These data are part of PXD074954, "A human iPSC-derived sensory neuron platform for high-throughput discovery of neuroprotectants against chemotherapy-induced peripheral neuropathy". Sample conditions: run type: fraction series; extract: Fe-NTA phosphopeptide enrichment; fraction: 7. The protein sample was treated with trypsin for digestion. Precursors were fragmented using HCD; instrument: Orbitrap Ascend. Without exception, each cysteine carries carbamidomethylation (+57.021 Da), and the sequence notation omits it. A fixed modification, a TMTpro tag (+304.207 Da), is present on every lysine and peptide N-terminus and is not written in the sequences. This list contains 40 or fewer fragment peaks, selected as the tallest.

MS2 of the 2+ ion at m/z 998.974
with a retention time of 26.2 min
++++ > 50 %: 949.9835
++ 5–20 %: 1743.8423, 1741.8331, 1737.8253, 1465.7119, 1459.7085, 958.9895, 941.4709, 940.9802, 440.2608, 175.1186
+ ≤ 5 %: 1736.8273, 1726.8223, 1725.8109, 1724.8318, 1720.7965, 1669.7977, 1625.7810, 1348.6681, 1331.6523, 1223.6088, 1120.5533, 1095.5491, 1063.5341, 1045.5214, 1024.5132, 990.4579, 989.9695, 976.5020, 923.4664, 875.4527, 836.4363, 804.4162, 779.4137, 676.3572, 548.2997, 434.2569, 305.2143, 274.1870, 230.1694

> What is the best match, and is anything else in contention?
ENQQATSGPNQPS[+79.9663]VR
Est. probability: 99%

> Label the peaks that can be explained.
175.12 (y_1), 274.19 (y_2), 305.21 (whole tag), 434.26 (b_1), 440.26 (y_4-H3PO4), 548.30 (b_2), 676.36 (b_3), 779.41 (y_7-H3PO4), 804.42 (b_4), 836.44 (y_8-H3PO4), 875.45 (b_5), 923.47 (y_9-H3PO4), 949.98 (parent-H3PO4^2+), 976.50 (b_6), 989.97 (parent-H2O^2+), 990.46 (parent-NH3^2+), 1024.51 (y_10-H3PO4), 1045.52 (b_7-H2O), 1063.53 (b_7), 1095.55 (y_11-H3PO4), 1120.55 (b_8), 1223.61 (y_12-H3PO4), 1331.65 (b_10), 1459.71 (b_11), 1465.71 (y_14-H3PO4), 1625.78 (b_13-H3PO4)